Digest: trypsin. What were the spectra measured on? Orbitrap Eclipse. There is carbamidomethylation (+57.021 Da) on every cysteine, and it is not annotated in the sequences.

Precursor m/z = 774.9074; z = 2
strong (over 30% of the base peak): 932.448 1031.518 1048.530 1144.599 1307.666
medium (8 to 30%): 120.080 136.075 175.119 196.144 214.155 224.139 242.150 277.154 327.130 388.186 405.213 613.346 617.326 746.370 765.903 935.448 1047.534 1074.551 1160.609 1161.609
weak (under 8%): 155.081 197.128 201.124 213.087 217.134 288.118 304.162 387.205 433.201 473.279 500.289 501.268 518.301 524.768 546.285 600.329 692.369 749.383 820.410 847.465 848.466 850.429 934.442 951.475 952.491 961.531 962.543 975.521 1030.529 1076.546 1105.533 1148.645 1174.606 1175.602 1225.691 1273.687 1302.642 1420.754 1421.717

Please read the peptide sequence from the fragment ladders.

The 2+ precursor ion, m/z 774.9074, has neutral mass 1547.800 Da.

y series (read from the C-terminus; start 19.018, water plus a proton):
y1 175.119: +156.101 = R
y2 304.162: +129.043 = E
y3 433.201: +129.039 = E
y4 546.285: +113.084 = L/I
y5 617.326: +71.041 = A
y6 746.370: +129.044 = E
y7 932.448: +186.078 = W
y8 1031.518: +99.070 = V
y9 1144.599: +113.081 = L/I
y10 1307.666: +163.067 = Y
y11 1420.754: +113.088 = L/I
Intact peptide (MH+) less the final y ion: 128.05 = Q

b series, N-terminal end first, starting from the mass of a proton (1.007):
b2 242.150: +241.143 = possibly L/I + Q (order not shown)
b3 405.213: +163.063 = Y
b4 518.301: +113.088 = L/I

QLYLVWEALEER, calculated mass 1547.798 Da, is the peptide that was matched. The mass differences alone cannot distinguish L from I.

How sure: 99%
Peak assignments: 136.075: imm. Y, 175.119: y1, 214.155: a2, 224.139: b2-H2O, 242.150: b2, 277.154: int. LY, 304.162: y2, 387.205: b3-H2O, 388.186: b3-NH3, 405.213: b3, 433.201: y3, 500.289: b4-H2O, 501.268: b4-NH3, 518.301: b4, 546.285: y4, 617.326: y5, 746.370: y6, 765.903: precursor-H2O^2, 932.448: y7, 1031.518: y8, 1144.599: y9, 1307.666: y10, 1420.754: y11
Probably co-isolated: TEHPQPPFLLLPTTGCLMIR/3 at m/z 774.41, with 749.383: y6, 850.429: y7, 934.442: b8, 951.475: y8, 1048.530: y9, 1160.609: b10, 1161.609: y10, 1273.687: b11